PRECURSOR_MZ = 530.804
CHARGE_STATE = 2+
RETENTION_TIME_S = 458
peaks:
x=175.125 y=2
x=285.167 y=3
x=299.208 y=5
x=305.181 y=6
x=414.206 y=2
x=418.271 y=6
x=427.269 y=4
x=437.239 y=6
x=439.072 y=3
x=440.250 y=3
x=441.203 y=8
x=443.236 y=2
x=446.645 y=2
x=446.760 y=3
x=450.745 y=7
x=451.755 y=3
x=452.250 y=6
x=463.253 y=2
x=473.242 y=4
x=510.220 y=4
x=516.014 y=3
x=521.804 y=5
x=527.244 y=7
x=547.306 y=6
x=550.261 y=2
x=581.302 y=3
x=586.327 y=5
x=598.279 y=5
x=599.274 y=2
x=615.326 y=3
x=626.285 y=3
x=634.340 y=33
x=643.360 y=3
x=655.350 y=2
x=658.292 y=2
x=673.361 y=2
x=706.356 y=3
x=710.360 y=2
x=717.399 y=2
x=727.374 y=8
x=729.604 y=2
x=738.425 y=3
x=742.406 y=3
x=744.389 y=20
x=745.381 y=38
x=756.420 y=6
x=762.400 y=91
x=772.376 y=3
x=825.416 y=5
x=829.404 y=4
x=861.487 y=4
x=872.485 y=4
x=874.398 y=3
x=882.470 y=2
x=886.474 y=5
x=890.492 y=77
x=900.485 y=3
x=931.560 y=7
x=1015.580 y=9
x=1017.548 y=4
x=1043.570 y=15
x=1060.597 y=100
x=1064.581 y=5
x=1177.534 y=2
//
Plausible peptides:
1. [Carbamidomethyl]-IKQSELSAK, moderate
Explained peaks: b(2)+ = 299.208; y(3)+ = 305.181; y(4)+ = 418.271; b(3)+ = 427.269; y(8)-NH3++ = 437.239; precursor-H2O++ = 521.804; y(5)+ = 547.306; y(6)+ = 634.340; y(7)-H2O+ = 744.389; y(7)-NH3+ = 745.381; b(6)+ = 756.420; y(7)+ = 762.400; y(8)-H2O+ = 872.485; y(8)+ = 890.492; precursor+ = 1060.597

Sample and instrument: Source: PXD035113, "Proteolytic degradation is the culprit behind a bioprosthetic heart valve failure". This sample is of Homo sapiens origin. The protease here was trypsin. Acquisition instrument: maXis.